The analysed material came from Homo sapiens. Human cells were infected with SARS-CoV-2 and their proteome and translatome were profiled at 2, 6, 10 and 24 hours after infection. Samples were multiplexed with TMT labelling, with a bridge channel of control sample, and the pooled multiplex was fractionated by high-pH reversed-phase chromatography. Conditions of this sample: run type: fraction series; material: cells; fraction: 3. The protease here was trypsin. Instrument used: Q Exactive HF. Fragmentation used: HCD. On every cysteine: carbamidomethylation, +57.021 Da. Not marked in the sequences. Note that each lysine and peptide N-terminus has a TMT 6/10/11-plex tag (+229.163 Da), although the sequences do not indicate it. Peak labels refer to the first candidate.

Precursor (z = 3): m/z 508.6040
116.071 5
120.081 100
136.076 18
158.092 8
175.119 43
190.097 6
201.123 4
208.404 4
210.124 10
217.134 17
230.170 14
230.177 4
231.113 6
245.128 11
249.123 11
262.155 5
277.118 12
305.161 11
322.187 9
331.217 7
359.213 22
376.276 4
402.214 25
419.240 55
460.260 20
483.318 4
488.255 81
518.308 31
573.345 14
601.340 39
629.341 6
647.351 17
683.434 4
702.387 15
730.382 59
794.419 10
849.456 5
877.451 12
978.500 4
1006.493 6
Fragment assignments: 120.081 immonium F, 158.092 y1-17, 175.119 y1, 210.124 y3^2, 217.134 int PF-28, 230.170 cleaved tag, 245.128 int PF, 249.123 int EF-28, 277.118 int EF, 305.161 y2-17, 322.187 y2, 331.217 a1, 359.213 b1, 402.214 y3-17, 419.240 y3, 460.260 a2, 488.255 b2, 518.308 y4, 573.345 a3, 601.340 b3, 629.341 y5-18, 647.351 y5, 702.387 a4, 730.382 b4, 794.419 y6, 849.456 a5, 877.451 b5, 978.500 a6, 1006.493 b6
Best hit: EELEFEVPFR
Assignment confidence: confident, 99%
Modifications: only the fixed ones | Backbone bonds with an ion: 9 of 9 | Protein: FACT complex subunit SPT16 (SUPT16H, Q9Y5B9) | Location: 793-802 | Protein's organism: Homo sapiens